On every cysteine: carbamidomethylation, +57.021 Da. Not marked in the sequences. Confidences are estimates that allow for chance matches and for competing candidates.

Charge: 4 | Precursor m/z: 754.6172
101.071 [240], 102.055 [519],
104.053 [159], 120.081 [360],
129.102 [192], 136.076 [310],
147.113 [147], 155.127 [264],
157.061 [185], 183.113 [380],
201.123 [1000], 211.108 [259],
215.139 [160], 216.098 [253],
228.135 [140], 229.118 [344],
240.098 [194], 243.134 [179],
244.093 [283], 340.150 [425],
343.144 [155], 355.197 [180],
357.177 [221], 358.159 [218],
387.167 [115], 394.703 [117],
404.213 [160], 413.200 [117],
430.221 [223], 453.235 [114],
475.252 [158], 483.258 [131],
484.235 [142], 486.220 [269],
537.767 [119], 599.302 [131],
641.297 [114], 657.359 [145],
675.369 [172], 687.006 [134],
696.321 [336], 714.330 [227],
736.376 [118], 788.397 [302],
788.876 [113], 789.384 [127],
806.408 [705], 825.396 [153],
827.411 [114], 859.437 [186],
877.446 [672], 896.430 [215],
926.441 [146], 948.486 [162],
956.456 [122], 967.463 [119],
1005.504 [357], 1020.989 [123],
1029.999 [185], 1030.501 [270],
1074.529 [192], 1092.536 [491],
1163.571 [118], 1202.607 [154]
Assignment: EVELNELEPEKQPMNAASGAAMSLAGAEK at M+1 (highly likely)
Cleavages seen: 16 of 28
Species: Homo sapiens
What each peak is:
101.071	imm(Q)
102.055	a1
104.053	imm(M)
129.102	y1-18
147.113	y1
201.123	a2
211.108	b2-18
215.139	internal EL-28
216.098	internal ASG
228.135	internal LN
229.118	b2
243.134	internal EL
244.093	internal NE
340.150	b3-18
343.144	internal PMN
355.197	internal PEK
357.177	internal ELN
358.159	b3
394.703	y8-18^2+
404.213	y4
430.221	y9-18^2+
453.235	b4-18
475.252	y5
483.258	internal PEKQ
486.220	internal ELNE
537.767	y12-18^2+
657.359	y7-18
675.369	y7
687.006	y21^3+
696.321	b6-18
714.330	b6
788.397	y8-18
788.876	y17^2+
789.384	y8-17
806.408	y8
825.396	b14-17^2+
827.411	b7
859.437	y9-18
877.446	y9
926.441	b16^2+
948.486	y10
956.456	b8
1005.504	y11
1020.989	y21-18^2+
1029.999	y21^2+
1030.501	y21^2+ isotope
1074.529	y12-18
1092.536	y12
1163.571	y13

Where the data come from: Sample from Homo sapiens. Experimental condition: material: cells; strain: 143B.TK- and its rho0 derivative (mixed); method: SILAC labelling, Q Exactive; silac mix: rho0 cells versus parental 143B.TK- cells. Digest: trypsin. The experiment used HCD for fragmentation.